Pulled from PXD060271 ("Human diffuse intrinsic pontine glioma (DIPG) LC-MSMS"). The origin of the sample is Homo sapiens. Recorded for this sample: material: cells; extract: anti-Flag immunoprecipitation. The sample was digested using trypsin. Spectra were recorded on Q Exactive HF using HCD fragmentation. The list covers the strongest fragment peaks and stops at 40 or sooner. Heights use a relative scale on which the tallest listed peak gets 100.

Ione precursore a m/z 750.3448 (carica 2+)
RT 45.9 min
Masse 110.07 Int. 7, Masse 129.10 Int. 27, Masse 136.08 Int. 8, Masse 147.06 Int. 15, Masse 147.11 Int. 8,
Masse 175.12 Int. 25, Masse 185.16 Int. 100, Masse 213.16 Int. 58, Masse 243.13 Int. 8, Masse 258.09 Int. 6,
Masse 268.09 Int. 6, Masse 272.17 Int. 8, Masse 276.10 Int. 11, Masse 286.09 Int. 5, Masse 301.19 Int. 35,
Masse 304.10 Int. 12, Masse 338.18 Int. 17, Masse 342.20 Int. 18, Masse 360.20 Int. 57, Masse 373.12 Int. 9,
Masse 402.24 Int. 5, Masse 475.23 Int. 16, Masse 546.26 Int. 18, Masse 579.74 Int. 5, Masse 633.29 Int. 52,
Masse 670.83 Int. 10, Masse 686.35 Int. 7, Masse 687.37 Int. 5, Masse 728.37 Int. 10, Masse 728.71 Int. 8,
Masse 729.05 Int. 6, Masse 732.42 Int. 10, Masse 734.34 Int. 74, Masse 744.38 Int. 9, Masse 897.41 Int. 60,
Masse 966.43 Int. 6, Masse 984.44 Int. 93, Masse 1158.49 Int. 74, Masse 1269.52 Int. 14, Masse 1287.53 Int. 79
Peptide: VIEC(+71.04)SYTSADGQR
Certainty: 0.90
Mods: propionamide on C4; Calculated mass: 1498.6722 Da; Mass error: +1.9 ppm; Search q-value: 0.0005; Species: Homo sapiens; Neutral mass: 1498.675 Da
Peak labels:
- 136.08: Imm-Y
- 175.12: y1
- 185.16: a2
- 213.16: b2
- 243.13: int(IE)
- 276.10: int(EC(+71.04)-CO)
- 286.09: int(EC(+71.04)-H2O)
- 304.10: int(EC(+71.04))
- 342.20: b3
- 360.20: y3
- 475.23: y4
- 546.26: y5
- 579.74: y10 2+
- 633.29: y6
- 734.34: y7
- 897.41: y8
- 966.43: y9-H2O
- 984.44: y9
- 1158.49: y10
- 1269.52: y11-H2O
- 1287.53: y11